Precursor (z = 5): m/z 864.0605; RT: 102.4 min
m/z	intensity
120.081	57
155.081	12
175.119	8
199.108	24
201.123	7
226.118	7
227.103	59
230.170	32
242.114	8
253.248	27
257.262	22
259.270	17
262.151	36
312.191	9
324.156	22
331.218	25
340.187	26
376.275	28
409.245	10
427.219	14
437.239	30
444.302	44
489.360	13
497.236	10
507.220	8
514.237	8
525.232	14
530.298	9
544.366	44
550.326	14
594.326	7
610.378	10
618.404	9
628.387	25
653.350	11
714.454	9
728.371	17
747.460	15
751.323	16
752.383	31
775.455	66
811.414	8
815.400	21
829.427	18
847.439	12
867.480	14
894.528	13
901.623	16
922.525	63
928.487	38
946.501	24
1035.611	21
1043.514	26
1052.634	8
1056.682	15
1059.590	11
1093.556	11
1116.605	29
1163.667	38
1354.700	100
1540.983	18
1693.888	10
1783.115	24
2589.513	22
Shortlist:
1. (+229.16)-TIPSFFIQPPEILSDLAPGSGPEPEIPTIDLSTLHDSR (confidence 0.90)
PTMs: a TMT 6/10/11-plex tag on the N-terminus
Share of listed intensity explained: 66%
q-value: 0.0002
Protein match: Fe2OG dioxygenase domain-containing protein (KIW84_061262, A0A9D4W1Y6)
Protein positions: 40-77
Species: Pisum sativum
Neutral mass: 4315.266 Da
Fragment annotation:
| m/z | ion |
|---|---|
| 120.08 | imm(F) |
| 155.08 | int. PG |
| 175.12 | y1 |
| 199.11 | int. PT |
| 201.12 | int. LS |
| 226.12 | int. QP |
| 227.10 | int. PE |
| 230.17 | tag ion |
| 242.11 | int. PGS |
| 262.15 | y2 |
| 312.19 | int. IPT |
| 324.16 | int. PPE |
| 331.22 | b1 |
| 340.19 | int. PEI |
| 427.22 | int. PTID |
| 437.24 | int. PPEI |
| 444.30 | b2 |
| 514.24 | y4 |
| 525.23 | int. PGSGPE |
| 550.33 | int. PPEIL |
| 610.38 | b4-H2O |
| 628.39 | b4 |
| 728.37 | y6 |
| 747.46 | a5 |
| 775.46 | b5 |
| 815.40 | y7 |
| 847.44 | y15^2 |
| 894.53 | a6 |
| 922.53 | b6 |
| 928.49 | y8 |
| 1035.61 | b7 |
| 1043.51 | y9 |
| 1163.67 | b8 |
| 1354.70 | y12 |
| 1693.89 | y15 |

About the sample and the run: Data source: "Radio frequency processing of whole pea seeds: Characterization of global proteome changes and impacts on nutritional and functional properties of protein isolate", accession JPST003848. The sample was prepared from Lathyrus oleraceus subsp. oleraceus. Experimental condition: material: seed protein isolate. The protease here was trypsin. Mass spectrometer used: Q Exactive.